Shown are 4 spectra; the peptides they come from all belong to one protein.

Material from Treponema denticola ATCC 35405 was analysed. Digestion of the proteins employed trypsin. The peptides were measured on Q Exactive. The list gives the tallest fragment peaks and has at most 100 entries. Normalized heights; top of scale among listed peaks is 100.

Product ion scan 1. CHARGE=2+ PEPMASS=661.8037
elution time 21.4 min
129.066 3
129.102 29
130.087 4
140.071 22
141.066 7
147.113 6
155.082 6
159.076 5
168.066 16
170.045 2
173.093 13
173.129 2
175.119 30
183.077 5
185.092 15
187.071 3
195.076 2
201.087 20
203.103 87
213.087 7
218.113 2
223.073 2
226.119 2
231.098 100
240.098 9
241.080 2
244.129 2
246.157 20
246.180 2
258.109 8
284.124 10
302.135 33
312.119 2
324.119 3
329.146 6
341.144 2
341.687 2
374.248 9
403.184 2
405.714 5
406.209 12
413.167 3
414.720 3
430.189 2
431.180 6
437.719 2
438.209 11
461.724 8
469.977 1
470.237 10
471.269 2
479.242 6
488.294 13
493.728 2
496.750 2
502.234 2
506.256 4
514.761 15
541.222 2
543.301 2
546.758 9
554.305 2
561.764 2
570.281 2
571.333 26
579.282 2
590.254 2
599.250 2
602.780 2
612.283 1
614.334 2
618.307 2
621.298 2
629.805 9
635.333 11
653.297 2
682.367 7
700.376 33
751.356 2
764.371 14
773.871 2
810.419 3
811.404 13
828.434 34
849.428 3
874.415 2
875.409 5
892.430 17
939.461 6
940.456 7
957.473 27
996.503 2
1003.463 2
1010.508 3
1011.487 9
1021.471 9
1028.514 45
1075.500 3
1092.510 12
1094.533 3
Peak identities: 175.12 [y1 +R]; 246.16 [y2 +A]; 374.25 [y3 +K]; 488.29 [y4 +N]; 635.33 [y5 +M[+15.9949]]; 764.37 [y6 +E]; 892.43 [y7 +Q]; 1021.47 [y8 +E]; 1092.51 [y9 +A]; 546.76 [y9²⁺]; 231.10 [b2 +TE]; 302.14 [b3 +A]; 431.18 [b4 +E]; 471.27 [y4-NH3]; 571.33 [y5-CH4SO]; 618.31 [y5-NH3]; 700.38 [y6-CH4SO]; 828.43 [y7-CH4SO]; 874.42 [y7-H2O]; 875.41 [y7-NH3]; 437.72 [y7-H2O²⁺]; 438.21 [y7-NH3²⁺]; 957.47 [y8-CH4SO]; 1003.46 [y8-H2O]; 502.23 [y8-H2O²⁺]; 1028.51 [y9-CH4SO]; 514.76 [y9-CH4SO²⁺]; 213.09 [b2-H2O]; 284.12 [b3-H2O]; 413.17 [b4-H2O]; 541.22 [b5-H2O]; 203.10 [a2]; 403.18 [a4]; 629.81 [prec-CH4SO²⁺]; 653.30 [prec-NH3²⁺]; 173.09 [EA-CO internal]; 183.08 [EA-H2O internal]; 201.09 [EA internal]; 240.10 [EQ-H2O internal]; 258.11 [EQ internal]; 329.15 [AEQ internal]
Proposed sequence: TEAEQEM[+15.9949]NKAR
Confidence: 99%
Runners-up: none in contention

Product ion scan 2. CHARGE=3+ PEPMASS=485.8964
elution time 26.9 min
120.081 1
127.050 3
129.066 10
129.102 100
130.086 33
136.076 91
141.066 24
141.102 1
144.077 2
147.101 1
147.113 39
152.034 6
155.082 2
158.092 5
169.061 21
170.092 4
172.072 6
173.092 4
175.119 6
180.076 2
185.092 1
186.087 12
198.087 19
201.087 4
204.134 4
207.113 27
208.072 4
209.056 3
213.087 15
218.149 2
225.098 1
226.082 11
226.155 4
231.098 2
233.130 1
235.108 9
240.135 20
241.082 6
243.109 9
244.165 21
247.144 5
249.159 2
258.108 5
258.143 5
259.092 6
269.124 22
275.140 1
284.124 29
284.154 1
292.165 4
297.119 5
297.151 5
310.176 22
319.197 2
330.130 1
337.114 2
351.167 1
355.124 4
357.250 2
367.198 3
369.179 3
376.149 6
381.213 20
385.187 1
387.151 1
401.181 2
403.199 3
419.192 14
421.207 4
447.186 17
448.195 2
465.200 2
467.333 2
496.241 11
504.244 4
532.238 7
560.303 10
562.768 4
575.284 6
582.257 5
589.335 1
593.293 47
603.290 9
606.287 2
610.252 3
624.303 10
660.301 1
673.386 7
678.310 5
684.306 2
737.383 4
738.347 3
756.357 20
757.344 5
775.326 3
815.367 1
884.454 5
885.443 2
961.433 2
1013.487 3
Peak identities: 147.11 [y1 +K]; 310.18 [y2 +Y]; 381.21 [y3 +A]; 496.24 [y4 +D]; 593.29 [y5 +P]; 297.15 [y5²⁺]; 756.36 [y6 +Y]; 884.45 [y7 +K]; 1013.49 [y8 +E]; 186.09 [b2 +AN]; 243.11 [b3 +G]; 129.10 [y1-H2O]; 130.09 [y1-NH3]; 292.17 [y2-H2O]; 575.28 [y5-H2O]; 738.35 [y6-H2O]; 562.77 [y9-H2O²⁺]; 684.31 [y12-NH3²⁺]; 169.06 [b2-NH3]; 225.10 [b3-H2O]; 226.08 [b3-NH3]; 297.12 [b4-NH3]; 158.09 [a2]; 129.07 [GA internal]; 144.08 [NG-CO internal]; 172.07 [NG internal]; 173.09 [AE-CO internal]; 185.09 [PD-CO internal]; 201.09 [AE internal]; 207.11 [AY-CO internal]; 213.09 [PD internal]; 231.10 [EE-CO internal]; 235.11 [AY internal]; 240.14 [EK-H2O internal]; 241.08 [EE-H2O internal]; 258.11 [GAE internal]; 258.14 [EK internal]; 259.09 [EE internal]; 284.12 [PDA internal]; 330.13 [AEE internal]; 376.15 [YPD internal]; 387.15 [GAEE internal]; 403.20 [EKY-H2O internal]; 421.21 [EKY internal]; 447.19 [YPDA internal]; 504.24 [KYPD internal]; 136.08 [imm Y]
Proposed sequence: ANGAEEKYPDAYK
Confidence: 99%
Runners-up: none in contention

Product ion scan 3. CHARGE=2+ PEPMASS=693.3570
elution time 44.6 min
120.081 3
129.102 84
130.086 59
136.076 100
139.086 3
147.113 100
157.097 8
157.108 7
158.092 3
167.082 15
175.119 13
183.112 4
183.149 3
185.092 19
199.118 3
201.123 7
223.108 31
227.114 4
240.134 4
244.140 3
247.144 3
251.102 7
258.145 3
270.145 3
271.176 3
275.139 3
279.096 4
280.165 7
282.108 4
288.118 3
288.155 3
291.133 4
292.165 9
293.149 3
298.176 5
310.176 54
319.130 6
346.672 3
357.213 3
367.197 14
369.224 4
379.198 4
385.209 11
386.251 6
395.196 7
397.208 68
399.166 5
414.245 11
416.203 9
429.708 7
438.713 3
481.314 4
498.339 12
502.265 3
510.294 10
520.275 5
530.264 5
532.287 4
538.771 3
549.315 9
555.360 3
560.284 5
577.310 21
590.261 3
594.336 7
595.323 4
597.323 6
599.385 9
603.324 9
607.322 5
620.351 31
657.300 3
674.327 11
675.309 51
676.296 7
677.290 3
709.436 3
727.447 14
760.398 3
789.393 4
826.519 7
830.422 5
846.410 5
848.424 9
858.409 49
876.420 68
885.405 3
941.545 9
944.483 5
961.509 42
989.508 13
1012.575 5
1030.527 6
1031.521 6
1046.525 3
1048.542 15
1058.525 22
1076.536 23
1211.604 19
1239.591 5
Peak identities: 147.11 [y1 +K]; 310.18 [y2 +Y]; 397.21 [y3 +S]; 510.29 [y4 +I]; 597.32 [y5 +S]; 244.14 [b2 +RS]; 414.25 [b4 +GL]; 577.31 [b5 +Y]; 346.67 [b6²⁺ +D]; 789.39 [b7 +P]; 395.20 [b7²⁺]; 876.42 [b8 +S]; 438.71 [b8²⁺]; 989.51 [b9 +I]; 1076.54 [b10 +S]; 538.77 [b10²⁺]; 1239.59 [b11 +Y]; 129.10 [y1-H2O]; 130.09 [y1-NH3]; 292.17 [y2-H2O]; 293.15 [y2-NH3]; 379.20 [y3-H2O]; 1211.60 [y11-H2O]; 227.11 [b2-NH3]; 560.28 [b5-NH3]; 674.33 [b6-H2O]; 675.31 [b6-NH3]; 858.41 [b8-H2O]; 429.71 [b8-H2O²⁺]; 1058.53 [b10-H2O]; 530.26 [b10-NH3²⁺]; 386.25 [a4]; 549.32 [a5]; 848.42 [a8]; 961.51 [a9]; 1048.54 [a10]; 157.10 [PS-CO internal]; 167.08 [PS-H2O internal]; 183.11 [SI-H2O internal]; 185.09 [PS internal]; 201.12 [SI internal]; 223.11 [SY-CO internal]; 240.13 [SGL-H2O internal]; 251.10 [SY internal]; 258.15 [SGL internal]; 270.15 [SIS-H2O internal]; 279.10 [YD internal]; 280.17 [PSI-H2O internal]; 288.16 [SIS internal]; 298.18 [PSI internal]; 385.21 [PSIS internal]; 136.08 [imm Y]
Proposed sequence: RSGLYDPSISYK
Confidence: 99%
Runners-up: none in contention
Another precursor seems to contribute: KNM[+15.9949]EASSTTTADVQTPILR, charge 3, m/z 693.69; its peaks: 175.12 [y1]; 498.34 [y4]; 590.26 [b5]; 599.39 [y5]; 677.29 [b6]; 727.45 [y6]; 826.52 [y7]; 941.55 [y8]; 1012.58 [y9]

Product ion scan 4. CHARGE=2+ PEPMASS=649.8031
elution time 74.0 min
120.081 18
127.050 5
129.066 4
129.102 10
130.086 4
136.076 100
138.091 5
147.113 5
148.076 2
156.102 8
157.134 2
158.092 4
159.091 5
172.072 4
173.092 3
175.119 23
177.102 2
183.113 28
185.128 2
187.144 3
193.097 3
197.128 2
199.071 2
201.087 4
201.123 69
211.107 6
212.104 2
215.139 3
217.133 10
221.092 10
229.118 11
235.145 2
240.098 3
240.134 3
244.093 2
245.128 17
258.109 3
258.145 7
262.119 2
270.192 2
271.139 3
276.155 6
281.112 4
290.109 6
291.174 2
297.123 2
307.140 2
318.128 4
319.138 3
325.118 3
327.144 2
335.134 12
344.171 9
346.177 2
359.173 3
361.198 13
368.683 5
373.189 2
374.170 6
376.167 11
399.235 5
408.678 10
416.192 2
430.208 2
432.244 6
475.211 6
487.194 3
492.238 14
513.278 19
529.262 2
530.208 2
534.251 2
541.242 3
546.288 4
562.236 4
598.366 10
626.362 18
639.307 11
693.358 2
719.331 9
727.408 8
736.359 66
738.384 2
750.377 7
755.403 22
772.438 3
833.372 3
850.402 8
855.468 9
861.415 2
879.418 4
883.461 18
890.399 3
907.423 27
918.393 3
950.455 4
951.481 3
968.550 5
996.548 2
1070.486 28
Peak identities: 175.12 [y1 +R]; 361.20 [y2 +W]; 492.24 [y3 +M]; 639.31 [y4 +F]; 736.36 [y5 +P]; 368.68 [y5²⁺]; 850.40 [y6 +N]; 907.42 [y7 +G]; 1070.49 [y8 +Y]; 229.12 [b2 +EV]; 158.09 [y1-NH3]; 344.17 [y2-NH3]; 475.21 [y3-NH3]; 719.33 [y5-NH3]; 833.37 [y6-NH3]; 890.40 [y7-NH3]; 211.11 [b2-H2O]; 374.17 [b3-H2O]; 201.12 [a2]; 172.07 [GN internal]; 193.10 [YG-CO internal]; 212.10 [NP internal]; 217.13 [PF-CO internal]; 221.09 [YG internal]; 245.13 [PF internal]; 318.13 [MW internal]; 335.13 [YGN internal]; 359.17 [NPF internal]; 376.17 [PFM internal]; 416.19 [GNPF internal]; 120.08 [imm F]; 136.08 [imm Y]; 159.09 [imm W]
Proposed sequence: EVYGNPFMWR
Confidence: 99%
Runners-up: none in contention

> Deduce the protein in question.
Treponemal membrane protein, putative (TDE_2433, Q73JI5).

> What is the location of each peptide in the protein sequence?
TEAEQEMNKAR (75-85), ANGAEEKYPDAYK (93-105), EVYGNPFMWR (175-184), RSGLYDPSISYK (219-230).

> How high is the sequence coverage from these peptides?
The peptides cover 46 of the 233 residues, i.e. 20%.